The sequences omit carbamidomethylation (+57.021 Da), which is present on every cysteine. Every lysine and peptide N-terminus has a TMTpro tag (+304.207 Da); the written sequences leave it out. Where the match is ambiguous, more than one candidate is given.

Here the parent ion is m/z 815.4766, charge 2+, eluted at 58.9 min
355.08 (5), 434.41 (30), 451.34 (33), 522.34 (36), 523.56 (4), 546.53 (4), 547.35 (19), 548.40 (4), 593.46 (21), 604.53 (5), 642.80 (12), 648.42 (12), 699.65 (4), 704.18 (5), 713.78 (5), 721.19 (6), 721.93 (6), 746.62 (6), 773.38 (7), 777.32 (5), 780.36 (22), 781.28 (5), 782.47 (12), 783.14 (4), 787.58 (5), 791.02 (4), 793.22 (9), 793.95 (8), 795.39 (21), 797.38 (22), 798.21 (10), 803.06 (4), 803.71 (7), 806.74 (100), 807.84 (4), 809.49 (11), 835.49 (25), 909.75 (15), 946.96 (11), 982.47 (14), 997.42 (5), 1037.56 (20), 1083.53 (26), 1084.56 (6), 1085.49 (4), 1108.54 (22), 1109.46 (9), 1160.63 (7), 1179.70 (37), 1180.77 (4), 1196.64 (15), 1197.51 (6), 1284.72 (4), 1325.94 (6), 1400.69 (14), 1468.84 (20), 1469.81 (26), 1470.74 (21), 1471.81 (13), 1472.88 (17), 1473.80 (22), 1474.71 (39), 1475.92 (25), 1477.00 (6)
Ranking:
1. ELTFNQAAK 0.99
Mods: only the fixed ones
Molecular formula: C61[13C]14H122N14[15N]4O21
Theoretical neutral mass: 1628.9383 Da
Precursor error: +0.2 ppm
Cleavages seen: 7 of 8
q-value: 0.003
Protein: DnaJ homolog subfamily A member 3, mitochondrial (DNAJA3, Q96EY1)
Protein positions: 214-222
Peptide ends: one end was not made by the enzyme
Order not shown by the fragments: N5-Q6
Peak identities:
355.08 5 ?
434.41 30 b1
451.34 33 y1
522.34 36 y2
523.56 4 ?
546.53 4 ?
547.35 19 b2
548.40 4 b2 iso1
593.46 21 y3
604.53 5 ?
642.80 12 ?
648.42 12 b3
699.65 4 ?
704.18 5 ?
713.78 5 ?
721.19 6 ?
721.93 6 ?
746.62 6 ?
773.38 7 ?
777.32 5 b4-H2O
780.36 22 ?
781.28 5 ?
782.47 12 ?
783.14 4 ?
787.58 5 ?
791.02 4 ?
793.22 9 ?
793.95 8 ?
795.39 21 b4
797.38 22 ?
798.21 10 ?
803.06 4 ?
803.71 7 ?
806.74 100 prec-H2O²⁺
807.84 4 ?
809.49 11 ?
835.49 25 y5
909.75 15 ?
946.96 11 ?
982.47 14 y6
997.42 5 ?
1037.56 20 b6
1083.53 26 y7
1084.56 6 y7 iso1
1085.49 4 ?
1108.54 22 b7
1109.46 9 b7 iso1
1160.63 7 ?
1179.70 37 b8
1180.77 4 b8 iso1
1196.64 15 y8
1197.51 6 y8 iso1
1284.72 4 ?
1325.94 6 ?
1400.69 14 ?
1468.84 20 ?
1469.81 26 ?
1470.74 21 ?
1471.81 13 ?
1472.88 17 ?
1473.80 22 ?
1474.71 39 ?
1475.92 25 ?
1477.00 6 ?

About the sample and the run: Material from Homo sapiens was analysed. Conditions of this sample: material: cultured cells; health: pancreatic ductal adenocarcinoma (KRAS mutant); extract: total peptides (global proteome); multiplexed conditions: SCH772984 1 uM vs vehicle (DMSO), 1 h and 24 h; fraction: 8. Proteins were cut into peptides with trypsin. The measurements used Orbitrap Fusion Lumos as the mass spectrometer and CID for fragmentation. Expect fragment mass errors of up to 0.5 m/z.